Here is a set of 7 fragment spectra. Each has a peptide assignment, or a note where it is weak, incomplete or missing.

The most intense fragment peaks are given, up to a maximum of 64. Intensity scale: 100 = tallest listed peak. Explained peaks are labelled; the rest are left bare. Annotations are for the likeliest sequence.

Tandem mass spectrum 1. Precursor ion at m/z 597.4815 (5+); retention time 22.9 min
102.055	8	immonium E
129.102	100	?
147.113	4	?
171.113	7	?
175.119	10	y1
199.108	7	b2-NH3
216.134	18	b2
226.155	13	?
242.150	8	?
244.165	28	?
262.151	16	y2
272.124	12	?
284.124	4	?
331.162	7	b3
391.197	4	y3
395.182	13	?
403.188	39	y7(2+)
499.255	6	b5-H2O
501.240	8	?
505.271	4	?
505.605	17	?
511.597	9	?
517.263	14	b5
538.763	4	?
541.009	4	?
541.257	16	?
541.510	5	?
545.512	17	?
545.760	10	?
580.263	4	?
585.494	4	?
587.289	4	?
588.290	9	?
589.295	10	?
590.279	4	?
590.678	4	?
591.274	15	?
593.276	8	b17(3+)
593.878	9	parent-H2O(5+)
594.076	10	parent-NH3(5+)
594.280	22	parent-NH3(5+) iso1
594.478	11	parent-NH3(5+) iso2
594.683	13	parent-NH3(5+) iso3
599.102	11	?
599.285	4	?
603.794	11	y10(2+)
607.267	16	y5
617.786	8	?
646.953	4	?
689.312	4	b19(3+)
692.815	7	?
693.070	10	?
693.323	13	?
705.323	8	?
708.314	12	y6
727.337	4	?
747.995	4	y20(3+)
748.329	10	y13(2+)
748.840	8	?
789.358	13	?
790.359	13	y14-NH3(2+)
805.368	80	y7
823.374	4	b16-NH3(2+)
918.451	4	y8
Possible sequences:
  SKDSVPKEDGKESTSSDC(cam)KLPTSEESR (99%)
Molecular formula: C119H199N35O52S
Precursor mass error: -0.4 ppm
Species: Homo sapiens
Order taken from the database: S1-K2, S4-V5, P6-K7, E8-T14, S15-D17, C18-K19, S23-E24

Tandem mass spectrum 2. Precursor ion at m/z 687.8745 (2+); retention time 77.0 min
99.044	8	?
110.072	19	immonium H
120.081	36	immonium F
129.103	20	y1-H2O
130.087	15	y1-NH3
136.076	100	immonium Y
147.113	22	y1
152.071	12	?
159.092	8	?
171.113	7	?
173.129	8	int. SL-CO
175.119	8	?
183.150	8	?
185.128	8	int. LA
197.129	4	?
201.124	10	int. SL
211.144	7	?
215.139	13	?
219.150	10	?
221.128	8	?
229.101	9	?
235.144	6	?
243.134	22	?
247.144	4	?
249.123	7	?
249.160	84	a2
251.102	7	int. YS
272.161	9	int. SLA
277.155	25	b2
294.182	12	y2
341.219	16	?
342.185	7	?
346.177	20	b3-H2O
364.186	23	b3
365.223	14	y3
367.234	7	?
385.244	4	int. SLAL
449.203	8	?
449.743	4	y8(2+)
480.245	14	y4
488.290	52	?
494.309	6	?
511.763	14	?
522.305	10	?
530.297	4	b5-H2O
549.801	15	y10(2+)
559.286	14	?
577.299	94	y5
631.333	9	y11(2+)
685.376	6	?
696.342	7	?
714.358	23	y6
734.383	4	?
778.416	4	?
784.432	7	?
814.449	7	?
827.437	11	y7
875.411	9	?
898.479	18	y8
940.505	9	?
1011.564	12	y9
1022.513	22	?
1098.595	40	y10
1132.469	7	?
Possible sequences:
  LYSLALHPN(deam)AFK (99%)
Molecular formula: C66H99N15O17
Precursor mass error: +0.1 ppm
Species: Homo sapiens
Order taken from the database: none

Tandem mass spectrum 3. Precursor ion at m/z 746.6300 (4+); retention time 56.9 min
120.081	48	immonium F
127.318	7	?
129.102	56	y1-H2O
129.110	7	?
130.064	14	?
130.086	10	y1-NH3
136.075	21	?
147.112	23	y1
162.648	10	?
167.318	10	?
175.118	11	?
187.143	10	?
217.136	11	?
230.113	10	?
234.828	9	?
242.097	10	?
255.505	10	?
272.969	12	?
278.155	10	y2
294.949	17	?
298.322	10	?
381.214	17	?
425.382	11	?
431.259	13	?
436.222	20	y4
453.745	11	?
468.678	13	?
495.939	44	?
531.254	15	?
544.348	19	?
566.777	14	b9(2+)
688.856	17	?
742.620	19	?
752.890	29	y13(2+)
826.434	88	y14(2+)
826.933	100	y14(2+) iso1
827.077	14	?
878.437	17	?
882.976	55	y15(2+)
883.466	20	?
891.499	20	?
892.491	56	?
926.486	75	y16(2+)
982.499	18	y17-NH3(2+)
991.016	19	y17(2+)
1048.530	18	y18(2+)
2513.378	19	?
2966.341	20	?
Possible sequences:
  KLMLDTWN(deam)ESIFSNIKNRLQDSAMK (90%)
Molecular formula: C130H211N35O41S2
Precursor mass error: -1.1 ppm
Species: Homo sapiens
Order taken from the database: K1-W7, S13-D21, S22-A23

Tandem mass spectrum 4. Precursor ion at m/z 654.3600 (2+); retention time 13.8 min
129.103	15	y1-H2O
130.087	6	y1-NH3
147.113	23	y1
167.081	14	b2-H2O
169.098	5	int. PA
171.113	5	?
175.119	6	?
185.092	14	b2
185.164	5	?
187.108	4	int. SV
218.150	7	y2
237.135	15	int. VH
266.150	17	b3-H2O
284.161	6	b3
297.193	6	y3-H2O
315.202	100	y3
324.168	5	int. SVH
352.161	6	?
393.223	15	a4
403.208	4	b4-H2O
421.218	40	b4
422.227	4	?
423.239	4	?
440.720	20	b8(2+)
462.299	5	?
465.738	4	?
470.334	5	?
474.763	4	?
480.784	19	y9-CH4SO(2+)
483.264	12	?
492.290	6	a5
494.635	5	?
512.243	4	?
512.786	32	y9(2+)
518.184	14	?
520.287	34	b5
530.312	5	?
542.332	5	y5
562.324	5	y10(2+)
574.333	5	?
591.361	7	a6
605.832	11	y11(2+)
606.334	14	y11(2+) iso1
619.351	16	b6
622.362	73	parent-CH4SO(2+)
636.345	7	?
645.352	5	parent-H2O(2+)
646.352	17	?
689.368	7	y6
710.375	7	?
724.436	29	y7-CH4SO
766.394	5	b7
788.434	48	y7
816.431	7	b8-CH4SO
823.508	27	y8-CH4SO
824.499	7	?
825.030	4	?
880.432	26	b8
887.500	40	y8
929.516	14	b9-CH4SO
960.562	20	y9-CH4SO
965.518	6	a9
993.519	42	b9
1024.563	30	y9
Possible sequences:
  PSVHVVM(ox)NLPAK (99%)
Molecular formula: C58H98N16O16S
Precursor mass error: -1.0 ppm
Species: Homo sapiens
Order taken from the database: none

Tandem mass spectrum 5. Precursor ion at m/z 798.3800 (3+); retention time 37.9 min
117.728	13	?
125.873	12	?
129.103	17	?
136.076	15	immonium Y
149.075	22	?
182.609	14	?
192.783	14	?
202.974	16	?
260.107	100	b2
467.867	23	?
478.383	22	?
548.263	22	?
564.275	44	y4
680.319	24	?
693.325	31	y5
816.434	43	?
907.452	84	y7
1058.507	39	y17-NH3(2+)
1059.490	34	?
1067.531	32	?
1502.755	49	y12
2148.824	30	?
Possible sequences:
  MQQENMKPQEQLTLEPYER at M+1 (80%)
  MQQEN(deam)MKPQEQLTLEPYER (5%)
  something else (15%)
Species: Homo sapiens

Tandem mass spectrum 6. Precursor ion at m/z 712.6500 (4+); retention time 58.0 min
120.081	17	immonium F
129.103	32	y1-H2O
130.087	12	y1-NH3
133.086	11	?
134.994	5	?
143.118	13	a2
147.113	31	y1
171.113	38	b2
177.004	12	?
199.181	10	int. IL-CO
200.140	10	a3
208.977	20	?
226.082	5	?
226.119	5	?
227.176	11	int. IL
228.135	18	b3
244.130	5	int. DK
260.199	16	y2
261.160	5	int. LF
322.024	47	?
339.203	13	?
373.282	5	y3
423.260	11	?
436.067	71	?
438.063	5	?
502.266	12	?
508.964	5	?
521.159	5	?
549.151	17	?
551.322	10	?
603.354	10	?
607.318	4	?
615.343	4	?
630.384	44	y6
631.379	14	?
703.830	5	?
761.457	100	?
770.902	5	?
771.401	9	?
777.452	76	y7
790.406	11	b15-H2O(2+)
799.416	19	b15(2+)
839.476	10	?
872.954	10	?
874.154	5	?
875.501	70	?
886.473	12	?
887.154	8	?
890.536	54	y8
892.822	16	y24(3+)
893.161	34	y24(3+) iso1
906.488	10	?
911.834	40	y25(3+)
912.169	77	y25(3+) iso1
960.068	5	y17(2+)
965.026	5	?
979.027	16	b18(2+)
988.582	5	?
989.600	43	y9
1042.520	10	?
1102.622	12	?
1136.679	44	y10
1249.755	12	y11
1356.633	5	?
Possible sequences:
  LGGSQEDQIKNAIDKLFVLFGAEILK at M+1 (90%)
Molecular formula: C130H212N32O39
Species: Homo sapiens
Order taken from the database: S4-I9, K10-K15, G21-E23

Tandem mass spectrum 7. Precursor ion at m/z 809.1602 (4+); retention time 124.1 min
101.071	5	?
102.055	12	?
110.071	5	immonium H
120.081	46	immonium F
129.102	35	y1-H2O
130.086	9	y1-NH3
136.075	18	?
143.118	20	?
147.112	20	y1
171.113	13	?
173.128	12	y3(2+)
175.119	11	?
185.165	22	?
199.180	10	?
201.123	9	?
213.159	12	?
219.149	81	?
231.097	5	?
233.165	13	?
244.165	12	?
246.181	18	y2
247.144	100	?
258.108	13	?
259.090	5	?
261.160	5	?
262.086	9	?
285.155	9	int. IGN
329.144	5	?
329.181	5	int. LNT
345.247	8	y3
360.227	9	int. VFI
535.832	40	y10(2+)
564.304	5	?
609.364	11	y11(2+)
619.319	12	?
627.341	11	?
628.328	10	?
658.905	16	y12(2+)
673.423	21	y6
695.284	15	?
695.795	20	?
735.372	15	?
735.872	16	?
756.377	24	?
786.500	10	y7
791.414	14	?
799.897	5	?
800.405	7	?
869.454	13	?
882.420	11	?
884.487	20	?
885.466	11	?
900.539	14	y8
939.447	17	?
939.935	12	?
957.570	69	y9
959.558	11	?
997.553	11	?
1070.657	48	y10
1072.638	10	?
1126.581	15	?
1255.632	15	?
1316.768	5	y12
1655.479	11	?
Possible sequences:
  MASNVTNKMDPHSM(ox)NSRVFIGNLNTLVVK (30%)
  MASNVTNKM(ox)DPHSMNSRVFIGNLNTLVVK (30%)
  M(ox)ASNVTNKMDPHSMNSRVFIGNLNTLVVK (30%)
The peaks do not settle the modification site.

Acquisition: This sample is of Homo sapiens origin. The digest was prepared with trypsin. Which fragmentation method? HCD.